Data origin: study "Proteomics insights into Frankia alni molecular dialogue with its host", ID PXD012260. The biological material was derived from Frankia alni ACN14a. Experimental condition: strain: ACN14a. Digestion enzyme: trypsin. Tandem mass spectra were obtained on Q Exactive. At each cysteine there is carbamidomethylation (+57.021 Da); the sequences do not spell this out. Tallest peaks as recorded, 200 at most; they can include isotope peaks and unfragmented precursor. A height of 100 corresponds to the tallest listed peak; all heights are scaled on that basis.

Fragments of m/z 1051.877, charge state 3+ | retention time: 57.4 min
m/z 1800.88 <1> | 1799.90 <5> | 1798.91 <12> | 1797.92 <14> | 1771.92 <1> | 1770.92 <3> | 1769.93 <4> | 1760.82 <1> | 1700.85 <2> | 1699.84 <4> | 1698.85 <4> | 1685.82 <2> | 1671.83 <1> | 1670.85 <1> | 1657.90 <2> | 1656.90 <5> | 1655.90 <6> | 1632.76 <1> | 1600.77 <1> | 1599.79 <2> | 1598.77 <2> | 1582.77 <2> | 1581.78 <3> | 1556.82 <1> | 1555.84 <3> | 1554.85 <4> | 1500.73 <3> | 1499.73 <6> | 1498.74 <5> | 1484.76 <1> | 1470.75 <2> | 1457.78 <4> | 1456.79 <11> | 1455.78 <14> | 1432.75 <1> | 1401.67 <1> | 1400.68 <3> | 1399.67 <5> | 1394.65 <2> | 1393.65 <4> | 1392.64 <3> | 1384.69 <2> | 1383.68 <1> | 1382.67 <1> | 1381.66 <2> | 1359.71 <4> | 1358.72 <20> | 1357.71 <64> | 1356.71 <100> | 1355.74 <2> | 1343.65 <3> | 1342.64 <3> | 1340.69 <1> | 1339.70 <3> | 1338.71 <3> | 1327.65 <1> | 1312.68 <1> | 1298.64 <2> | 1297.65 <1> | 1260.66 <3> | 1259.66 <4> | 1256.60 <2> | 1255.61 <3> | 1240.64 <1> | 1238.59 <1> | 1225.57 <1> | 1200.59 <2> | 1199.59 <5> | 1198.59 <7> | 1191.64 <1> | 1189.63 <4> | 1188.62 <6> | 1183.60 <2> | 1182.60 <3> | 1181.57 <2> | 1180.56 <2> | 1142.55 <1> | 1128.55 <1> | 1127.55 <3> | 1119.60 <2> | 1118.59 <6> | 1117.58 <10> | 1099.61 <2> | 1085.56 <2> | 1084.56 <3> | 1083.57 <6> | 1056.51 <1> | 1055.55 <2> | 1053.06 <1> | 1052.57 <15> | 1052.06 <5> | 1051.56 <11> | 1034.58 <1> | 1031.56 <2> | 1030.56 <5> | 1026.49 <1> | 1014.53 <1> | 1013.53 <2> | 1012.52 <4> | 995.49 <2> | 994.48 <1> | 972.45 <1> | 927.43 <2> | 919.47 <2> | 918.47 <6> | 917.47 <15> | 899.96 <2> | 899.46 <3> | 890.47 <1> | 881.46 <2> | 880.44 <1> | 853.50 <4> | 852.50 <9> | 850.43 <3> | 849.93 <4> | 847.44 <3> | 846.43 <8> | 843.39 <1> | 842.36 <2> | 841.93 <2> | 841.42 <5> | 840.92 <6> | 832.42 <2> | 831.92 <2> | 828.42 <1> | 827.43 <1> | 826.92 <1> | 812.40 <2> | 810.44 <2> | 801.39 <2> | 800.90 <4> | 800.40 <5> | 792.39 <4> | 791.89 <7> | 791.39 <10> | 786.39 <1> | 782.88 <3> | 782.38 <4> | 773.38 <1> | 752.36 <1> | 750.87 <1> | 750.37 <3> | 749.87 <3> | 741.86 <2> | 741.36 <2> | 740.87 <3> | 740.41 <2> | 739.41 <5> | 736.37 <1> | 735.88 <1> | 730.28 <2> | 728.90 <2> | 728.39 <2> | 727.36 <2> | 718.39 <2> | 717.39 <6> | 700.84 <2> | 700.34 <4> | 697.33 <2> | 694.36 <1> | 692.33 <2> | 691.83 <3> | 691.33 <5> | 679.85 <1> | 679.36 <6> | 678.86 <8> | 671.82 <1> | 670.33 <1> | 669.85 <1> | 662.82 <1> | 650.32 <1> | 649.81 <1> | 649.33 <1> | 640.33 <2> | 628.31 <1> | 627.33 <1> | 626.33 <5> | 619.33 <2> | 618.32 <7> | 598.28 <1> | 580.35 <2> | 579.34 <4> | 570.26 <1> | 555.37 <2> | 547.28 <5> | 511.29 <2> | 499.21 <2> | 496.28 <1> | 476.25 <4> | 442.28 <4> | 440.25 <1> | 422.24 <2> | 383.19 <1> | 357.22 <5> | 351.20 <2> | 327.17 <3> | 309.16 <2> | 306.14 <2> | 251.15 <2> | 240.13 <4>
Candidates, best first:
  TVRPGDIICADGSGVTVVPAASLAEVAASVDR (prob. 99%)
Theoretical neutral mass: 3152.6136 Da | Share of listed intensity explained: 75% | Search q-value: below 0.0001 | Source protein: Putative 4-hydroxy-4-methyl-2-oxoglutarate aldolase (FRAAL4659, Q0RGT5) | Protein positions: 148-179 | Taxon: Frankia alni | Measured neutral mass: 3152.609 Da | Order not shown by the fragments: T1-R3, P4-D6, S29-V30, D31-R32
Fragment matches:
y(4): 476.25
y(5): 547.28
y(6): 618.32
y(7): 717.39
y(8): 846.43
y(9): 917.47
y(10): 1030.56
y(11): 1117.58
y(12): 1188.62
y(13): 1259.66
y(14): 1356.71
y(14)++: 678.86
y(15): 1455.78
y(15)++: 728.39
y(16): 1554.85
y(17): 1655.90
b(3): 357.22
b(6): 626.33
b(7): 739.41
b(8): 852.50
b(9): 1012.52
b(10): 1083.57
b(11): 1198.59
b(12): 1255.61
b(12)++: 628.31
b(13): 1342.64
b(13)++: 671.82
b(14): 1399.67
b(14)++: 700.34
b(15): 1498.74
b(15)++: 749.87
b(16): 1599.79
b(16)++: 800.40
b(17): 1698.85
b(17)++: 849.93
b(18): 1797.92
b(18)++: 899.46
b(30)++: 1432.75
y(8)-H2O: 828.42
y(14)-H2O: 1338.71
y(14)-H2O++: 669.85
b(9)-NH3: 995.49
b(11)-NH3: 1181.57
b(12)-NH3: 1238.59
b(13)-H2O++: 662.82
b(14)-H2O: 1381.66
b(14)-H2O++: 691.33
b(15)-H2O++: 740.87
b(16)-H2O: 1581.78
b(16)-H2O++: 791.39
b(17)-H2O++: 840.92
a(17): 1670.85
a(18): 1769.93
internal PAA: 240.13
internal PAAS: 327.17
internal PGDI: 383.19
internal PAASL: 440.25
internal PGDII: 496.28
internal PAASLA: 511.29
b(6) M+1: 627.33
y(14)++ M+1: 679.36
b(14)-H2O++ M+1: 691.83
b(14)-H2O++ M+2: 692.33
b(14)++ M+1: 700.84
y(7) M+1: 718.39
b(7) M+1: 740.41
b(15)-H2O++ M+1: 741.36
b(15)++ M+1: 750.37
b(15)++ M+2: 750.87
b(16)-H2O++ M+1: 791.89
b(16)-H2O++ M+2: 792.39
b(16)++ M+1: 800.90
b(16)++ M+2: 801.39
b(17)-H2O++ M+1: 841.42
y(8) M+1: 847.44
b(17)++ M+1: 850.43
b(8) M+1: 853.50
b(18)++ M+1: 899.96
y(9) M+1: 918.47
b(9) M+1: 1013.53
b(9) M+2: 1014.53
y(10) M+1: 1031.56
b(10) M+1: 1084.56
b(10) M+2: 1085.56
y(11) M+1: 1118.59
y(11) M+2: 1119.60
y(12) M+1: 1189.63
b(11) M+1: 1199.59
b(11) M+2: 1200.59
y(13) M+1: 1260.66
y(14)-H2O M+1: 1339.70
b(13) M+1: 1343.65
y(14) M+1: 1357.71
y(14) M+2: 1358.72
y(14) M+3: 1359.71
b(14)-H2O M+1: 1382.67
b(14)-H2O M+2: 1383.68
b(14) M+1: 1400.68
b(14) M+2: 1401.67
y(15) M+1: 1456.79
y(15) M+2: 1457.78
b(15) M+1: 1499.73
b(15) M+2: 1500.73
y(16) M+1: 1555.84
y(17) M+1: 1656.90
y(17) M+2: 1657.90
b(17) M+1: 1699.84
b(17) M+2: 1700.85
a(18) M+1: 1770.92
a(18) M+2: 1771.92